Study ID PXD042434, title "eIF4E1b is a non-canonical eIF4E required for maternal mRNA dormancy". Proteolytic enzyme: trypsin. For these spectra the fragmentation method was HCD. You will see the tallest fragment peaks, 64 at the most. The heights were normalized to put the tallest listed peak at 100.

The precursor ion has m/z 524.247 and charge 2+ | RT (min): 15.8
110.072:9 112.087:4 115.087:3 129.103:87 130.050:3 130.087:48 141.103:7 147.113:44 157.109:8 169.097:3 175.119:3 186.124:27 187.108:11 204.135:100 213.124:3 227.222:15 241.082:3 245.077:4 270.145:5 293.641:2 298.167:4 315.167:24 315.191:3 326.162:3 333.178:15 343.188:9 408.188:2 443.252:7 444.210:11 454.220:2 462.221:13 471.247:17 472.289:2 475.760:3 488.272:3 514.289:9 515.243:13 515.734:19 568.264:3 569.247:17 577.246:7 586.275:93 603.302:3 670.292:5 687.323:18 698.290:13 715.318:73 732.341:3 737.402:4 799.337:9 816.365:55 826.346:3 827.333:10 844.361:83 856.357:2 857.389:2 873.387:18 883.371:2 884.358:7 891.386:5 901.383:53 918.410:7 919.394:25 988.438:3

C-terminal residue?
Lysine, written K.

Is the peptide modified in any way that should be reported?
The answer is no.

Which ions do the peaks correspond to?
- 204.135: y2
- 586.275: b4
- 129.103: y1-H2O
- 844.361: b6
- 715.318: b5
- 816.365: a6
- 901.383: b7
- 130.087: y1-NH3
- 147.113: y1
- 186.124: y2-H2O
- 315.167: y3-H2O
- 515.734: p-NH3++
- 687.323: a5
- 873.387: a7
- 569.247: b4-NH3
- 471.247: b3
- 333.178: y3
- 515.243: p-H2O++
- 462.221: y4
- 698.290: b5-NH3
- 444.210: y4-H2O
- 187.108: y2-NH3
- 827.333: b6-NH3
- 343.188: b2
- 577.246: y5
- 884.358: b7-NH3
- 443.252: a3
- 891.386: y7
- 245.077: DE internal
- 112.087: immonium R-NH3
- 326.162: b2-NH3
- 315.191: a2
- 826.346: b6-H2O
- 568.264: b4-H2O
- 454.220: b3-NH3
- 293.641: b4++
- 883.371: b7-H2O

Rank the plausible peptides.
RWQDEEGK
Conf.: almost certain

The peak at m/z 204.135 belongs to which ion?
The annotation at m/z 204.135 is y2, which stands for the last 2 residues (GK), charge 1+.

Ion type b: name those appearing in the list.
b2, b3, b4, b5, b6 and b7.